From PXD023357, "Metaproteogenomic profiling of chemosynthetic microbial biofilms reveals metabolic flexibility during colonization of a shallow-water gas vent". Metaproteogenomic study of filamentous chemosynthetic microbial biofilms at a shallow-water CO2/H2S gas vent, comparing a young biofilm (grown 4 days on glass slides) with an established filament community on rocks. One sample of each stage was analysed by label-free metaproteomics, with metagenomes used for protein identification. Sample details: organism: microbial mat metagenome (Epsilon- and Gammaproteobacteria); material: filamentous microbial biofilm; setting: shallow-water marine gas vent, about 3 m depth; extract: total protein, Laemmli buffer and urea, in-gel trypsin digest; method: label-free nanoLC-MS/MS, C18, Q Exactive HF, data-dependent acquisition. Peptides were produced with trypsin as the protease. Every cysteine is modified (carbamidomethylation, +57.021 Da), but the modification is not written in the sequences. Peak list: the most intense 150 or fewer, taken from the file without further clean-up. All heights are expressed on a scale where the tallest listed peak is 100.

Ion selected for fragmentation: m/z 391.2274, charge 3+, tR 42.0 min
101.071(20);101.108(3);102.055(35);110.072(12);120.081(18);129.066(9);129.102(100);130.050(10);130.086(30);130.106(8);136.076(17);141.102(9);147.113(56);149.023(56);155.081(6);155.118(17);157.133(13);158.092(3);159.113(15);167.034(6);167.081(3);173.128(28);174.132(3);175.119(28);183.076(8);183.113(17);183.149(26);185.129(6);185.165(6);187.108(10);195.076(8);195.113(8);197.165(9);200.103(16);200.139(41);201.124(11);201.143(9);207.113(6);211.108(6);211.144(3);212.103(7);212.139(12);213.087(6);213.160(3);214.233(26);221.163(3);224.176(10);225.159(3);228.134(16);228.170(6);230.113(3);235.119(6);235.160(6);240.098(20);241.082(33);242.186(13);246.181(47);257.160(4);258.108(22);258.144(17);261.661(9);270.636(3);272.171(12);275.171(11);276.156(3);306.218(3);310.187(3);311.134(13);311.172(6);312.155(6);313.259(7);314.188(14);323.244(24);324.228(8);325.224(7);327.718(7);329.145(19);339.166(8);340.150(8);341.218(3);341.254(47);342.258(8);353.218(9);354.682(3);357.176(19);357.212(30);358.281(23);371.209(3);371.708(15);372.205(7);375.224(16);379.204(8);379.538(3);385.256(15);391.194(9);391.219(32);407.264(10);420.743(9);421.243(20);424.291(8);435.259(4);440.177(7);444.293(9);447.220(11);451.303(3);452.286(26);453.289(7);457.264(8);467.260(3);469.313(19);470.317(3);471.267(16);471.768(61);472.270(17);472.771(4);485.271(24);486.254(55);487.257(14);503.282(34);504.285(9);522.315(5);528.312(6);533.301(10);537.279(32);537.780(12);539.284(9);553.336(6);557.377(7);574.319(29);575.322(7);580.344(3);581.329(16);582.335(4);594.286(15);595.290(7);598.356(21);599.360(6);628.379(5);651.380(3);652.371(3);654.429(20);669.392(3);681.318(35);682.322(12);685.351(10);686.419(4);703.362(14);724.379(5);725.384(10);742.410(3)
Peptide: KLVQEAQEVK
Est. probability: 99%
Modifications: none | Molecular formula: C51H90N14O17 | Theoretical neutral mass: 1170.6608 Da | Matched intensity: 41% | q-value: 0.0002 | Observed mass: 1170.660 Da
Ions assigned: 101.071 [imm(Q)]; 101.108 [a(1)]; 102.055 [imm(E)]; 129.102 [y(1)-H2O]; 130.086 [y(1)-NH3]; 130.106 [y(1)-H2O+i]; 147.113 [y(1)]; 224.176 [b(2)-H2O]; 225.159 [b(2)-NH3]; 228.170 [y(2)-H2O]; 235.160 [b(4)^2]; 242.186 [b(2)]; 246.181 [y(2)]; 311.134 [QEA-H2O internal]; 313.259 [a(3)]; 323.244 [b(3)-H2O]; 324.228 [b(3)-NH3]; 329.145 [QEA internal]; 339.166 [VQE-H2O internal]; 341.218 [LVQ internal]; 341.254 [b(3)]; 342.258 [b(3)+i]; 357.176 [VQE internal]; 357.212 [y(3)-H2O]; 375.224 [y(3)]; 451.303 [b(4)-H2O]; 452.286 [b(4)-NH3]; 453.289 [b(4)-NH3+i]; 469.313 [b(4)]; 470.317 [b(4)+i]; 485.271 [y(4)-H2O]; 486.254 [y(4)-NH3]; 487.257 [y(4)-NH3+i]; 503.282 [y(4)]; 504.285 [y(4)+i]; 574.319 [y(5)]; 575.322 [y(5)+i]; 580.344 [b(5)-H2O]; 581.329 [b(5)-NH3]; 582.335 [b(5)-NH3+i]; 598.356 [b(5)]; 599.360 [b(5)+i]; 651.380 [b(6)-H2O]; 652.371 [b(6)-NH3]; 669.392 [b(6)]; 685.351 [y(6)-H2O]; 703.362 [y(6)]